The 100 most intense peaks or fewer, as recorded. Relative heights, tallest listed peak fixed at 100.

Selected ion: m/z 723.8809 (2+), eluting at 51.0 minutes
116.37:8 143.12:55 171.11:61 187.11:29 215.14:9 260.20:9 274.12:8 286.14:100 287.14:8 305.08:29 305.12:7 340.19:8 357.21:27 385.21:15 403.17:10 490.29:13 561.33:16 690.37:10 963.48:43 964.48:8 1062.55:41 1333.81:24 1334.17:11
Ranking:
1. GLDVVC(+57.02)IEATEIK (99%)
Mass error: +2.5 ppm | Intensity explained: 74% | Bonds covered: 8 of 12 | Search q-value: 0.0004 | From protein: Acetyl-CoA hydrolase (SMACR_09176, A0A8S8ZFY2) | Organism: Sordaria macrospora | Measured neutral mass: 1445.747 Da
Labelled peaks: 286.14 (b3), 171.11 (b2), 143.12 (a2), 963.48 (y8), 1062.55 (y9), 357.21 (a4), 561.33 (y5), 385.21 (b4), 490.29 (y4), 690.37 (y6), 260.20 (y2), 287.14 (b3 iso1), 964.48 (y8 iso1)

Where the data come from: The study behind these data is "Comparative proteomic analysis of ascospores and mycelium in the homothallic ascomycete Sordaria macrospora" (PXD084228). The sample under study is from Sordaria macrospora. Recorded for this sample: genotype: wild type; medium: SWG medium. Digestion of the proteins employed trypsin. Instrument: Q Exactive HF, HCD.